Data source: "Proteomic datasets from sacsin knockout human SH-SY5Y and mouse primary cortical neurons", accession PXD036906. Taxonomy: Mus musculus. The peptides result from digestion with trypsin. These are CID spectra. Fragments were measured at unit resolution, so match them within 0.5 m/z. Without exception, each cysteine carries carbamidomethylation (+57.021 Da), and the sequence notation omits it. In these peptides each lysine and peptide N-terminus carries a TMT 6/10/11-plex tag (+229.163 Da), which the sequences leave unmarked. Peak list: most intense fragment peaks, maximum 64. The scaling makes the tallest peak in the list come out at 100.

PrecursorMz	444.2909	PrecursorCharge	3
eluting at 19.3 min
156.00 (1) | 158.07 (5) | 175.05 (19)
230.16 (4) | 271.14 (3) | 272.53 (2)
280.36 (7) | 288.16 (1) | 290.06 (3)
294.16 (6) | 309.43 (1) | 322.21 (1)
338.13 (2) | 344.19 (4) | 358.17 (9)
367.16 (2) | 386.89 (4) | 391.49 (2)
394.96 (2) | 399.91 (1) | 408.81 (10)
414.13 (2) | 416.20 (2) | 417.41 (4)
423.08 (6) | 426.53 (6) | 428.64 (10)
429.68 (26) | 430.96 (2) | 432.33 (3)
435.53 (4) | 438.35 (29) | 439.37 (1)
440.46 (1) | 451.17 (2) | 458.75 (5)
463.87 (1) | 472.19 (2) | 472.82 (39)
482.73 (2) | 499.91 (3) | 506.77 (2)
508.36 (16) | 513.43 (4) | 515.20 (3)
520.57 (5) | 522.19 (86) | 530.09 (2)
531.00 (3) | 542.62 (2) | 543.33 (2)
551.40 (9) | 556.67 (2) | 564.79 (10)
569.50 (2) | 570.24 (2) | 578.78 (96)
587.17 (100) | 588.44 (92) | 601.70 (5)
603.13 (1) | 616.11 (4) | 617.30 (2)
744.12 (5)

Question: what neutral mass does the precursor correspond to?
Subtract 1.00728 from the m/z and multiply the result by 3: 1329.851 Da.

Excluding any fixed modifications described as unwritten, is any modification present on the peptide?
No, nothing to report.

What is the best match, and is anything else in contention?
  KQTQVLR | almost certain

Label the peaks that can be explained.
y1+ at 175.05 | b1++ at 294.16 | b2++ at 358.17 | b3++ at 408.81 | precursor-H2O+++ at 438.35 | b4++ at 472.82 | y4+ at 515.20 | b5++ at 522.19 | b6++ at 578.78 | b1+ at 587.17 | y5+ at 616.11 | y5+ isotope at 617.30 | y6+ at 744.12

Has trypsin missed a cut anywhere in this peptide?
1, located after K1.

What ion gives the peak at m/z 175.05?
Ion y1+ is the peak at m/z 175.05: the last residue (R), charge 1+.

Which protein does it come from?
Phospholipid-transporting ATPase IA (Atp8a1, P70704), residues 133 to 139.